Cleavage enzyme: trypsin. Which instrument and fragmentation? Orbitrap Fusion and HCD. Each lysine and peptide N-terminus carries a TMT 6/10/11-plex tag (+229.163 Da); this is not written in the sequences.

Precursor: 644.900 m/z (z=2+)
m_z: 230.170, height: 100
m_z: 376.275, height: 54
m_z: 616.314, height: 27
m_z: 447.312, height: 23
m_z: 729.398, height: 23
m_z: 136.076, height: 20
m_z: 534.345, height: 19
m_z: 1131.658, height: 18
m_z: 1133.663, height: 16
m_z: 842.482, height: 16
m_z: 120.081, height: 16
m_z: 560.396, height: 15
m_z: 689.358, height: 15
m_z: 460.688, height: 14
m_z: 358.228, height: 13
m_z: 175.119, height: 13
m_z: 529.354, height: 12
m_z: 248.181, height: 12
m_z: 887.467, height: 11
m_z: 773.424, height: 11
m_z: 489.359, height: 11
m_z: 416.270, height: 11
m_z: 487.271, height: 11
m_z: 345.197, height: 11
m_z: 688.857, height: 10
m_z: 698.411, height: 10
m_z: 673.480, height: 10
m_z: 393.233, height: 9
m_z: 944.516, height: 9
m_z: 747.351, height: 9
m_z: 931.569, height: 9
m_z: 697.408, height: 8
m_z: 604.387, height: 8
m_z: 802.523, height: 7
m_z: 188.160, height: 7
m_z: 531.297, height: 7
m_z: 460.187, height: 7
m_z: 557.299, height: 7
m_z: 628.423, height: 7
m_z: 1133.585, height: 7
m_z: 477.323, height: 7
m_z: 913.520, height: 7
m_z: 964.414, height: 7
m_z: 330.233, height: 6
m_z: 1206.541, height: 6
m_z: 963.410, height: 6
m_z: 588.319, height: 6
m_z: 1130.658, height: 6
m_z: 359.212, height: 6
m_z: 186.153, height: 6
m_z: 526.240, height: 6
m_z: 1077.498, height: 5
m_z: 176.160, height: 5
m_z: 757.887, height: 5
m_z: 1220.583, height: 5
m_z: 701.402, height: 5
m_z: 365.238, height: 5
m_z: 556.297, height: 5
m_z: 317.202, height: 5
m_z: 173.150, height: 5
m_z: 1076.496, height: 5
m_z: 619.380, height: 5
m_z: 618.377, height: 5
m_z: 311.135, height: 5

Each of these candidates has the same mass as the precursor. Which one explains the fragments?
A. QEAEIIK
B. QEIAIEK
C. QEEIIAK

It's C: QEEIIAK.

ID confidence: 99%
Annotated peaks:
cleaved tag: 230.17
a1: 330.23
b1: 358.23
y1: 376.28
y2: 447.31
b2: 487.27
y3: 560.40
a3: 588.32
b3: 616.31
y4: 673.48
a4: 701.40
b4: 729.40
y5: 802.52
b5: 842.48
b6: 913.52
y6: 931.57